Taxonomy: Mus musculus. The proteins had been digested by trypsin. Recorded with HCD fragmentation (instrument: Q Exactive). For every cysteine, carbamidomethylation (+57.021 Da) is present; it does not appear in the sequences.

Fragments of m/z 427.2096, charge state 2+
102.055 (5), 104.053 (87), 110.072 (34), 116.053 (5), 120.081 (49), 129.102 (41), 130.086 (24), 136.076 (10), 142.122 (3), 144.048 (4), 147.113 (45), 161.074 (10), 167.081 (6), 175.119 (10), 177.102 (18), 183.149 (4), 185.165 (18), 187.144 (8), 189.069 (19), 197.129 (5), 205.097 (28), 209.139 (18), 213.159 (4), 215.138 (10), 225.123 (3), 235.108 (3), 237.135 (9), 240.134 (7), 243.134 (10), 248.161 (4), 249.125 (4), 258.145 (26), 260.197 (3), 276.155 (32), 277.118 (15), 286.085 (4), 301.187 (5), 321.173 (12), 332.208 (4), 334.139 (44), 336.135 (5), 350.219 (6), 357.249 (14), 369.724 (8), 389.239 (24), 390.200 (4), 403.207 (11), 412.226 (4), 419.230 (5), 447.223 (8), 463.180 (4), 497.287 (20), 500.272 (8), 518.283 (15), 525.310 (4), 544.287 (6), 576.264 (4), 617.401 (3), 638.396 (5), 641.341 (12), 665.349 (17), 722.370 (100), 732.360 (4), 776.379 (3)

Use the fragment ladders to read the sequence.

The precursor m/z of 427.2096 at charge 2+ translates to a neutral mass of 852.405 Da.

Take water plus a proton (19.018) as the start and read the y series from the C-terminus:
y1 147.113: +128.095 = K
y2 276.155: +129.042 = E
y3 389.239: +113.084 = L/I
y4 518.283: +129.044 = E
y5 665.349: +147.066 = F
y6 722.370: +57.021 = G
Mass difference, last y ion to MH+: 131.04 = M

From the N-terminus, the b series, with one proton (1.007) as its origin:
b2 189.069: +188.062 = a gap that could be G + M, or S + T
b3 336.135: +147.066 = F

The peptide matched here is MGFEIEK; its mass is calculated as 852.405 Da. The ladders do not distinguish L from I.

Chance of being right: 99%
Identified fragments: y1 147.113; y2 276.155; y3 389.239; y4 518.283; y5 665.349; y6 722.370; b2 189.069; b3 336.135; y1-H2O 129.102; y1-NH3 130.086; y2-H2O 258.145; y4-H2O 500.272; a2 161.074; internal GF-CO 177.102; internal GF 205.097; internal EI-CO 215.138; internal EI-H2O 225.123; internal EI 243.134; internal FE-CO 249.125; internal FE 277.118; internal GFE 334.139; internal FEI 390.200; internal GFEI 447.223; imm(E) 102.055; imm(M) 104.053; imm(F) 120.081